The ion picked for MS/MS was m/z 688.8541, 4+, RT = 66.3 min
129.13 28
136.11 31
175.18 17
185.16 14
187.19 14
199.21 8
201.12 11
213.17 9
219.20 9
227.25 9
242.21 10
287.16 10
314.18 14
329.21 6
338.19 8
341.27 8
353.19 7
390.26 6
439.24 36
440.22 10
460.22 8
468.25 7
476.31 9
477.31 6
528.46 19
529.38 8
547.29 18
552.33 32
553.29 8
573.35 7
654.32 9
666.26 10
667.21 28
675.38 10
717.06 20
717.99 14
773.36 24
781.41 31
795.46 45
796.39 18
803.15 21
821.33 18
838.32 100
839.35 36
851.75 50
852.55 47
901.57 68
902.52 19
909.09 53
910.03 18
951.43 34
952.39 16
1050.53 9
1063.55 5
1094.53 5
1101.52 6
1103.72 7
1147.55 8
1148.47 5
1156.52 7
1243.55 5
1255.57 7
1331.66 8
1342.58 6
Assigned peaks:
mz,ion
175.18,y1 +R
338.19,y2 +Y
439.24,y3 +T
552.33,y4 +I
667.21,y5 +D
781.41,y6 +N
838.32,y7 +G
951.43,y8 +I
476.31,y8^2
1050.53,y9 +V
803.15,y14^2
909.09,y16^2 +PD
1103.72,y19^2 +PEY
1147.55,y20^2 +S
219.20,b2 +MS
460.22,b4 +LK
547.29,b5 +S
773.36,b7 +PE
795.46,b14^2
851.75,b15^2 +I
901.57,b16^2 +V
1101.52,b20^2
821.33,y7-17
1094.53,y19-18^2
201.12,b2-18
314.18,b3-18
136.11,Imm-Y
440.22,y3+i
553.29,y4+i
839.35,y7+i
952.39,y8+i
Best candidate: MSLKSPEYPDGRDIIVIGNDITYR
Estimated probability: 99%
Formula: C121H194N32O39S; Error: -1.0 ppm; Intensity explained: 67%; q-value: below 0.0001; Source protein: Acetyl-CoA carboxylase 1 (Acaca, Q5SWU9); Measured neutral mass: 2751.387 Da

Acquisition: Proteins were proteolysed with trypsin. Acquisition details: instrument Orbitrap Fusion, fragmentation HCD. MS2 resolution: low (0.5 m/z tolerance).